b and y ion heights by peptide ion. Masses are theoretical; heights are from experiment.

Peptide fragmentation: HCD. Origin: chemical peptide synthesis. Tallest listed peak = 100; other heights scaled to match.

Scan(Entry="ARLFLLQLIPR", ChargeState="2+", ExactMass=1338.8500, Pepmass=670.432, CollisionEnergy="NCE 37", mzs=[175.119,228.146,272.172,357.737,385.256,421.766,488.298,498.340,601.382,626.398,634.914,714.466,739.482,842.525,852.567,955.609,999.635,1068.693,1112.719], intensities=[77,38,92,9,18,19,5,19,26,77,8,45,73,96,62,100,92,42,97], annotation=["y1+","b2+","y2+","b6++","y3+","b7++","b4+","y4+","b5+","y5+","y10++","b6+","y6+","b7+","y7+","b8+","y8+","b9+","y9+"])

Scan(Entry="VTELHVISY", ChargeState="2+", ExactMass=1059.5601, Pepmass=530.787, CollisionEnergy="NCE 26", mzs=[182.081,201.123,269.113,330.166,340.192,382.197,396.734,440.250,481.253,580.309,618.325,679.377,731.409,792.461,860.451,879.493,961.499], intensities=[60,28,100,4,5,4,3,7,5,22,7,48,8,79,40,32,37], annotation=["y1+","b2+","y2+","b3+","b6++","y3+","b7++","b8++","y8++","b5+","y5+","b6+","y6+","b7+","y7+","b8+","y8+"])

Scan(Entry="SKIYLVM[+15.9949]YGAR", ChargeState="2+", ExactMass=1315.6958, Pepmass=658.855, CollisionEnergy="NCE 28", mzs=[175.119,216.134,303.178,329.218,466.241,492.282,494.750,551.292,605.366,613.276,615.339,704.434,712.345,825.429,851.470,988.492,1101.576], intensities=[5,79,5,46,7,16,2,2,12,22,9,7,43,41,2,100,64], annotation=["y1+","b2+","y3+","b3+","y4+","b4+","y8++","y9++","b5+","y5+","y10++","b6+","y6+","y7+","b7+","y8+","y9+"])

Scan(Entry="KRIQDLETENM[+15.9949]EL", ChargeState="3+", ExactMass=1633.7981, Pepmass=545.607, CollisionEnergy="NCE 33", mzs=[132.102,261.145,263.677,285.203,321.190,377.732,398.287,408.180,442.253,492.777,526.346,557.299,614.320,641.373,687.838,752.359,754.457,883.500,984.547,1113.590,1227.633], intensities=[68,6,2,5,25,11,3,4,21,27,12,56,100,24,29,11,12,21,4,8,3], annotation=["y1+","y2+","b4++","b2+","b5++","b6++","b3+","y3+","b7++","b8++","b4+","b9++","b10++","b5+","b11++","b12++","b6+","b7+","b8+","b9+","b10+"])

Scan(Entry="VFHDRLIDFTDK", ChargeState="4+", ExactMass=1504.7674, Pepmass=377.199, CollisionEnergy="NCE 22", mzs=[147.113,182.097,219.115,247.144,255.632,262.140,328.169,332.847,363.187,384.203,384.711,420.551,441.253,453.895,469.574,498.767,510.256,561.793,572.301,625.283,630.323,768.415,996.526], intensities=[15,4,1,3,3,26,3,10,37,3,8,6,6,1,32,100,9,4,10,2,2,2,6], annotation=["y1+","y3++","b5+++","b2+","y4++","y2+","b5++","b8+++","y3+","b3+","b6++","y10+++","b7++","b11+++","y11+++","b8++","y4+","y9++","b9++","y5+","y10++","b6+","b8+"])

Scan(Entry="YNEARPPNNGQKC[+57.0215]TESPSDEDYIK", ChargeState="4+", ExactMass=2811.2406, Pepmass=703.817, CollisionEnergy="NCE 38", mzs=[147.113,260.197,278.114,423.260,483.724,538.287,634.294,667.330,782.357,828.400,869.389,966.441,1053.474,1113.507,1182.516,1241.566,1283.564,1443.594], intensities=[91,59,73,59,37,37,29,44,28,12,79,100,41,11,16,25,20,16], annotation=["y1+","y2+","b2+","y3+","y8++","y4+","b5+","y5+","y6+","b7+","y7+","y8+","y9+","b10+","y10+","b11+","y11+","y12+"])

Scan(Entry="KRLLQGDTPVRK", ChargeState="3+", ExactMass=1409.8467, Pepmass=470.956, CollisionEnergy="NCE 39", mzs=[147.113,250.171,256.189,285.203,300.695,303.214,398.287,402.282,406.243,499.335,511.371,600.383,639.430,641.883,696.452,715.410,772.431,811.478], intensities=[36,39,7,9,9,9,6,19,12,100,13,31,6,6,6,6,27,16], annotation=["y1+","y4++","b4++","b2+","y5++","y2+","b3+","y3+","b7++","y4+","b4+","y5+","b5+","y11++","b6+","y6+","y7+","b7+"])